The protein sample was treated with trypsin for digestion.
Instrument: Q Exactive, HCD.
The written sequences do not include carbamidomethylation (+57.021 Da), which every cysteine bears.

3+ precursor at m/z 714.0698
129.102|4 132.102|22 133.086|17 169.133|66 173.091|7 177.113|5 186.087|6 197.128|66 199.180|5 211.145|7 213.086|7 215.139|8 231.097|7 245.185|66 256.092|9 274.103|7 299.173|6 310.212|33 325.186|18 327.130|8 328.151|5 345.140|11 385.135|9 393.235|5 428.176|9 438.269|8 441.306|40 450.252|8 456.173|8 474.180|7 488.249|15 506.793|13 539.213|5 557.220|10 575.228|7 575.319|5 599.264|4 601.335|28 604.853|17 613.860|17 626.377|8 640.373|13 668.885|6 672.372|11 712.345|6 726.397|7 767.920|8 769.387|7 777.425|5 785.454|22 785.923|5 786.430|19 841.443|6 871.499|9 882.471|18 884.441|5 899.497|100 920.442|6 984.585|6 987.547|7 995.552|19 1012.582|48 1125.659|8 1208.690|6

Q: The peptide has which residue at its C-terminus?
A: L/I (leucine or isoleucine).

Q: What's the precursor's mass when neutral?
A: 2139.188 Da, the result of (m/z minus 1.00728) times 3.

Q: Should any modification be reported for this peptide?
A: Nope.

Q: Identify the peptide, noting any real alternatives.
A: IPVQYLANLLTAGDTEPVLL (almost certain, 99%)

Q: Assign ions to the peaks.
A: 132.102: y1 | 169.133: int PV-CO | 173.091: int TA | 186.087: int AN | 197.128: int PV | 211.145: b2 | 213.086: int TE-H2O | 215.139: int LT | 231.097: int TE | 245.185: y2 | 256.092: int GDT-H2O | 274.103: int GDT | 299.173: int LAN | 310.212: b3 | 325.186: int PVQ | 328.151: int TEP | 345.140: int TAGD | 438.269: b4 | 441.306: y4 | 488.249: int PVQY | 601.335: b5 | 672.372: int PVQYLA | 785.454: b7 | 786.430: y7 | 871.499: a8 | 882.471: b8-NH3 | 899.497: b8 | 984.585: a9 | 995.552: b9-NH3 | 1012.582: b9 | 1125.659: b10

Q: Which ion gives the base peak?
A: Peak m/z 899.497 -> b8: the first 8 residues (IPVQYLAN), charge 1+.

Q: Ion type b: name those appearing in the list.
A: b2, b3, b4, b5, b7, b8, b9 and b10.